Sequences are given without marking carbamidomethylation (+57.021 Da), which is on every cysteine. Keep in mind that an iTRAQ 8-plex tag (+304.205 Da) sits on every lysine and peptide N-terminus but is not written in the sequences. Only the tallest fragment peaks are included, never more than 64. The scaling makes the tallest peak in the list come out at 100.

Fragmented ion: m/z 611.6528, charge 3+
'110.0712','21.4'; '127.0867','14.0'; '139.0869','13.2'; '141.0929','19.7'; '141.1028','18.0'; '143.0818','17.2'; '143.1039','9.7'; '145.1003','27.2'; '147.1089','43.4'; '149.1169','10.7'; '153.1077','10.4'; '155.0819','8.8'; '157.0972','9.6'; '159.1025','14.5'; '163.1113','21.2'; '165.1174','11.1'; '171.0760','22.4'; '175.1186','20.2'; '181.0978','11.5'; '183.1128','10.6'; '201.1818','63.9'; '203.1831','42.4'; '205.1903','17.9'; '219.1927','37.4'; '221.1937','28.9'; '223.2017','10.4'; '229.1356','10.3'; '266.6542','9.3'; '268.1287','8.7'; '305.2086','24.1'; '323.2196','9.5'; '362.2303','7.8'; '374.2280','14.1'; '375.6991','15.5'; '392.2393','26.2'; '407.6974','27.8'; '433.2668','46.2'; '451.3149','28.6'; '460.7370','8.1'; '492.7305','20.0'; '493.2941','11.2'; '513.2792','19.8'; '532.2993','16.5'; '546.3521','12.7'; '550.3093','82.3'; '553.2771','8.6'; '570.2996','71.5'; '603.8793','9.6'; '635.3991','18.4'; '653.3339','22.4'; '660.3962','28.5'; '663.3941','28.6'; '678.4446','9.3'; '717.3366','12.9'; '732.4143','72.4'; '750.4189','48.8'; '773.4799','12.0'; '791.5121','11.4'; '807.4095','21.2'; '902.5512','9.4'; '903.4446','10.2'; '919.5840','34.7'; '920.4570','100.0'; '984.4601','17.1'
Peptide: STGISVP[Oxidation]GPM[Oxidation]GPSGPR (70%); alternatively something unlisted (30%)
Precursor neutral mass: 1831.937 Da
Peaks accounted for:
'110.0712','21.4' ?; '127.0867','14.0' ?; '139.0869','13.2' ?; '141.0929','19.7' ?; '141.1028','18.0' ?; '143.0818','17.2' ?; '143.1039','9.7' ?; '145.1003','27.2' ?; '147.1089','43.4' ?; '149.1169','10.7' ?; '153.1077','10.4' ?; '155.0819','8.8' ?; '157.0972','9.6' ?; '159.1025','14.5' ?; '163.1113','21.2' ?; '165.1174','11.1' ?; '171.0760','22.4' ?; '175.1186','20.2' y1; '181.0978','11.5' ?; '183.1128','10.6' ?; '201.1818','63.9' ?; '203.1831','42.4' ?; '205.1903','17.9' ?; '219.1927','37.4' ?; '221.1937','28.9' ?; '223.2017','10.4' ?; '229.1356','10.3' ?; '266.6542','9.3' ?; '268.1287','8.7' P[Oxidation]GP internal; '305.2086','24.1' ?; '323.2196','9.5' ?; '362.2303','7.8' ?; '374.2280','14.1' ?; '375.6991','15.5' y8-CH4SO^2; '392.2393','26.2' b1; '407.6974','27.8' y8^2; '433.2668','46.2' ?; '451.3149','28.6' ?; '460.7370','8.1' ?; '492.7305','20.0' y10^2; '493.2941','11.2' b2; '513.2792','19.8' y5; '532.2993','16.5' b3-H2O; '546.3521','12.7' ?; '550.3093','82.3' b3; '553.2771','8.6' y6-NH3; '570.2996','71.5' y6; '603.8793','9.6' ?; '635.3991','18.4' a4; '653.3339','22.4' y7-CH4SO; '660.3962','28.5' ?; '663.3941','28.6' b4; '678.4446','9.3' ?; '717.3366','12.9' y7; '732.4143','72.4' b5-H2O; '750.4189','48.8' b5; '773.4799','12.0' ?; '791.5121','11.4' ?; '807.4095','21.2' y9-CH4SO; '902.5512','9.4' ?; '903.4446','10.2' ?; '919.5840','34.7' ?; '920.4570','100.0' y10-CH4SO; '984.4601','17.1' y10

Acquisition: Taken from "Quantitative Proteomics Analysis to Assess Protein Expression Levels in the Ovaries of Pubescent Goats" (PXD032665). Sampled organism(s): Capra hircus. Conditions of this sample: strain: Anhui white goat; material: ovary; itraq mix: prepubertal and pubertal ovaries. The digestion used trypsin. The mass spectrometer was Q Exactive HF.